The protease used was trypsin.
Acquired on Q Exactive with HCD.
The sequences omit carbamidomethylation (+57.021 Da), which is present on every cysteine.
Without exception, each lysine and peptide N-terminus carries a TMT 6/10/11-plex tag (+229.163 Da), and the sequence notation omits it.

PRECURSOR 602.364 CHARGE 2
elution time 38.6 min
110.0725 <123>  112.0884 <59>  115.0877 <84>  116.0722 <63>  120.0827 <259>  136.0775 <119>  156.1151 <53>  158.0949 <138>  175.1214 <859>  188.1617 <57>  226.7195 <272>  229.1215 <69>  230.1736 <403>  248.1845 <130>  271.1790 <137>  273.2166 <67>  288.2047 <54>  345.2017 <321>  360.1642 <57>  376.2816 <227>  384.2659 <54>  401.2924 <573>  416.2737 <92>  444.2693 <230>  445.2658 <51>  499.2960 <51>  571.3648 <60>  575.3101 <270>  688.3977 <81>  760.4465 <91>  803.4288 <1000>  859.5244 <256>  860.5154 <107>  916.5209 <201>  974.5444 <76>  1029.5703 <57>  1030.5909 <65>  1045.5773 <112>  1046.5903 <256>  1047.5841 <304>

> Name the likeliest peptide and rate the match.
  DVMLDLLR, near certain, 99%

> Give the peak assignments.
m/z 175.1214: y1
m/z 288.2047: y2
m/z 401.2924: y3
m/z 760.4465: y6
m/z 859.5244: y7
m/z 345.2017: b1
m/z 444.2693: b2
m/z 575.3101: b3
m/z 688.3977: b4
m/z 803.4288: b5
m/z 916.5209: b6
m/z 158.0949: y1-NH3
m/z 271.1790: y2-NH3
m/z 384.2659: y3-NH3
m/z 499.2960: y4-NH3
m/z 416.2737: a2
m/z 229.1215: internal LD
m/z 360.1642: internal MLD
m/z 112.0884: Imm-R-NH3
m/z 230.1736: cleaved tag
m/z 445.2658: b2+i
m/z 860.5154: y7+i